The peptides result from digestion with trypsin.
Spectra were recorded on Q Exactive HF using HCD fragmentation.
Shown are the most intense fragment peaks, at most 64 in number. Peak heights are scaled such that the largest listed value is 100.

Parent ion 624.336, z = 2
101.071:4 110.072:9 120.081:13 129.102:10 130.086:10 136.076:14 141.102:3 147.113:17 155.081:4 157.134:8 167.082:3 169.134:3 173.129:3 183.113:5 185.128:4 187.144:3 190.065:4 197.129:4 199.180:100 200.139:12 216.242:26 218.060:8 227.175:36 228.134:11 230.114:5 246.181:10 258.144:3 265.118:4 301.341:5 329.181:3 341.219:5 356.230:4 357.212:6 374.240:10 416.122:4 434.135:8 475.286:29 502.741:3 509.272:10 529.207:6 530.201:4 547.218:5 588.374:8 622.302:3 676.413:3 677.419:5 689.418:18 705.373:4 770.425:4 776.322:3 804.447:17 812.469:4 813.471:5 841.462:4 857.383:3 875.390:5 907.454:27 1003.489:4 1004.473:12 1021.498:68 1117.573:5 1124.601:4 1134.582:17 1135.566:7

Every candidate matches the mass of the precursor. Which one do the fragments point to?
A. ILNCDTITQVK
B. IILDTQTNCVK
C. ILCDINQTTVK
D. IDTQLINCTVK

Final answer: A, ILNCDTITQVK. How many b and y ions match? 12 for A, 5 for B, 5 for C and 3 for D.

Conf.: 99%
Peak identities: 199.180 = a2, 1021.498 = y9, 227.175 = b2, 475.286 = y4, 907.454 = y8, 689.418 = y6, 804.447 = y7, 147.113 = y1, 1134.582 = y10, 1004.473 = y9-NH3, 200.139 = internal LN-CO, 228.134 = internal LN, 129.102 = y1-H2O, 246.181 = y2, 130.086 = y1-NH3, 374.240 = y3, 218.060 = internal NC, 588.374 = y5, 434.135 = internal NCDT, 357.212 = y3-NH3, 341.219 = b3, 230.114 = internal TQ, 1003.489 = y9-H2O, 101.071 = immonium Q, 356.230 = y3-H2O, 190.065 = internal NC-CO, 502.741 = y9-NH3(2+), 329.181 = internal TQV